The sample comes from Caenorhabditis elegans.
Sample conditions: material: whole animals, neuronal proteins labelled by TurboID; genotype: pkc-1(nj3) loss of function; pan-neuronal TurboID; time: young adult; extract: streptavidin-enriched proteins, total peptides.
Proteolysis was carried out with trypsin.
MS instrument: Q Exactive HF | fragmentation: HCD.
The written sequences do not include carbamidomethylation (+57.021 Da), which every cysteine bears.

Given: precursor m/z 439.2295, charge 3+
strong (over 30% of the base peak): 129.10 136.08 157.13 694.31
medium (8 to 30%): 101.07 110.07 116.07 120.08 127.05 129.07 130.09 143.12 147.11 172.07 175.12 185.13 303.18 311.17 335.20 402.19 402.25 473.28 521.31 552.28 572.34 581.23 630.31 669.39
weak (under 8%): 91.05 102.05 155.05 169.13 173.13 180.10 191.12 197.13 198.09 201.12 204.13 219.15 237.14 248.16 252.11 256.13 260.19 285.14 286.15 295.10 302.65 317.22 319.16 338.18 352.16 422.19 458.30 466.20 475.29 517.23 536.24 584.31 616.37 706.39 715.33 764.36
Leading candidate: TVHVDYQAVQR
Assignment confidence: confident
Other candidates: none
Calculated mass: 1314.6680 Da
Precursor error: -1.0 ppm
Matched intensity: 27%
Backbone bonds with an ion: 8 of 10
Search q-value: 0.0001
Source protein: AP-1 complex subunit gamma (apg-1, Q8WQB3)
Measured neutral mass: 1314.667 Da
Explained peaks:
y1	175.12
y2	303.18
y3	402.25
y4	473.28
b2	201.12
b3	338.18
b5	552.28
b6	715.33
y2-NH3	286.15
y5-NH3	584.31
a2	173.13
HVD internal	352.16
Q immonium	101.07
H immonium	110.07
Y immonium	136.08